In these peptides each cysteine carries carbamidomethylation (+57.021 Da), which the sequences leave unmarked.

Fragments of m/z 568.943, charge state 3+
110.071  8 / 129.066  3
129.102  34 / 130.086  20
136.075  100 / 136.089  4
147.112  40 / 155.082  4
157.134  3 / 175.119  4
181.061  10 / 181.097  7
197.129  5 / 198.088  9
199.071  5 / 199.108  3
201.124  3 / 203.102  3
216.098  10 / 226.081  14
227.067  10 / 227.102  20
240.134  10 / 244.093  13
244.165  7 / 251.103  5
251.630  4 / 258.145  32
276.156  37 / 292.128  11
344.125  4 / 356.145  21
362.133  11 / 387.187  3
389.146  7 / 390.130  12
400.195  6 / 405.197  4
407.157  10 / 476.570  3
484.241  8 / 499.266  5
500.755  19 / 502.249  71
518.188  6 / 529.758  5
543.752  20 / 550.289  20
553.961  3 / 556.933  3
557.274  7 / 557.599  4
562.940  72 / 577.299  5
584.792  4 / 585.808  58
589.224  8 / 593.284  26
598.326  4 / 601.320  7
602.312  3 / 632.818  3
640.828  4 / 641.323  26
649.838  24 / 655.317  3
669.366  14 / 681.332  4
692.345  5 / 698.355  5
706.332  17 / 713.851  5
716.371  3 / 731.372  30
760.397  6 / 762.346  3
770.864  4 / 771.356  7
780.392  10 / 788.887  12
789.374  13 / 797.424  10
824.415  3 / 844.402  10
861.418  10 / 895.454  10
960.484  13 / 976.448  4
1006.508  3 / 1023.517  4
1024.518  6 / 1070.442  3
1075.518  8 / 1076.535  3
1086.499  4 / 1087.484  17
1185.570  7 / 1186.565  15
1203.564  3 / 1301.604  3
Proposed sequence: QDYQAVRNEVPEEK, probability 0.99
Modified residues: none
Bonds covered: 12 of 13
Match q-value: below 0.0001
Stretches of unproven order: N8-E9
What each peak is: [(129.102, "y1-H2O+"), (130.086, "y1-NH3+"), (136.075, "Y immonium"), (147.112, "y1+"), (197.129, "int(VP)"), (199.108, "int(PE-CO)"), (203.102, "y3++"), (216.098, "a2+"), (226.081, "b2-H2O+"), (227.067, "b2-NH3+"), (227.102, "int(PE)"), (244.093, "b2+"), (251.630, "y4++"), (258.145, "y2-H2O+"), (276.156, "y2+"), (292.128, "int(YQ)"), (356.145, "int(PEE)"), (387.187, "y3-H2O+"), (389.146, "b3-H2O+"), (390.130, "b3-NH3+"), (400.195, "int(RNE)"), (405.197, "y3+"), (407.157, "b3+"), (484.241, "y4-H2O+"), (500.755, "y8++"), (502.249, "y4+"), (518.188, "b4-NH3+"), (543.752, "b9-H2O++"), (550.289, "y9++"), (562.940, "prec-H2O+++"), (577.299, "y10-NH3++"), (585.808, "y10++"), (589.224, "b5-NH3+"), (593.284, "b10-H2O++"), (601.320, "y5+"), (640.828, "y11-H2O++"), (641.323, "y11-NH3++"), (649.838, "y11++"), (706.332, "b12-H2O++"), (731.372, "y12++"), (788.887, "y13++"), (844.402, "y7+"), (861.418, "b7+"), (1086.499, "b9-H2O+"), (1087.484, "b9-NH3+"), (1185.570, "b10-H2O+"), (1203.564, "b10+")]

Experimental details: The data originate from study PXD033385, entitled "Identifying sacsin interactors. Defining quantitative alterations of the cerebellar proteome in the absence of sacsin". The study's record names Homo sapiens and Mus musculus. Sample details: strain: C57BL/6; material: cerebellum; genotype: wild type; extract: whole tissue lysate (8 M urea); method: Orbitrap Exploris 480. Digestion: trypsin. Fragmentation type: HCD.